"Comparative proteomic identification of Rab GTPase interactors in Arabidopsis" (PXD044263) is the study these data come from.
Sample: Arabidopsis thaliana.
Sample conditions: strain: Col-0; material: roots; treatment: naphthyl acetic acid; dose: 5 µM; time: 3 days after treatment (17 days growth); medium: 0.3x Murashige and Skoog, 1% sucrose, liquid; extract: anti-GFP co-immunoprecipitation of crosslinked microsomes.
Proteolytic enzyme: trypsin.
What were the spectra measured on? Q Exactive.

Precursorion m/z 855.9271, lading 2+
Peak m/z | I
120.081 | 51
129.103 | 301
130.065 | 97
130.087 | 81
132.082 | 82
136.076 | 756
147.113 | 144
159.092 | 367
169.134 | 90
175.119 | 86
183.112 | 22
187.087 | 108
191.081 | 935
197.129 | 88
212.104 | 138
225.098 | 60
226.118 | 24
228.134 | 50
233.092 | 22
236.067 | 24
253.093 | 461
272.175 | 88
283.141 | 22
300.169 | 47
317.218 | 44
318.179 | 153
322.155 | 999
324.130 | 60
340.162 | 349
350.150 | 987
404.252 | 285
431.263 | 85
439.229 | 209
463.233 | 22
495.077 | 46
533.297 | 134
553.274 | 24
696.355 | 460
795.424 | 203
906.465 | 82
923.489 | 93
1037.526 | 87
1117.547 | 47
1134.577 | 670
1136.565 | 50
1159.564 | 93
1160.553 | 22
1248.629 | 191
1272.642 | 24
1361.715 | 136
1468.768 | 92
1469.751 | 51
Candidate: YWLNPNQVYESGLK, 0.99
Modified residues: none; Matched intensity: 71%; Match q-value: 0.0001; Neutral mass: 1709.840 Da
Fragment assignments:
- 147.113: y1 +K
- 317.218: y3 +GL
- 404.252: y4 +S
- 533.297: y5 +E
- 696.355: y6 +Y
- 795.424: y7 +V
- 923.489: y8 +Q
- 1037.526: y9 +N
- 1134.577: y10 +P
- 1248.629: y11 +N
- 1361.715: y12 +L
- 350.150: b2 +YW
- 463.233: b3 +L
- 129.103: y1-H2O
- 130.087: y1-NH3
- 906.465: y8-NH3
- 1117.547: y10-NH3
- 1160.553: b9-H2O
- 322.155: a2
- 212.104: int(NP)
- 228.134: int(LN)
- 272.175: int(WL-CO)
- 300.169: int(WL)
- 340.162: int(PNQ)
- 439.229: int(LNPN)
- 136.076: Imm-Y
- 159.092: Imm-W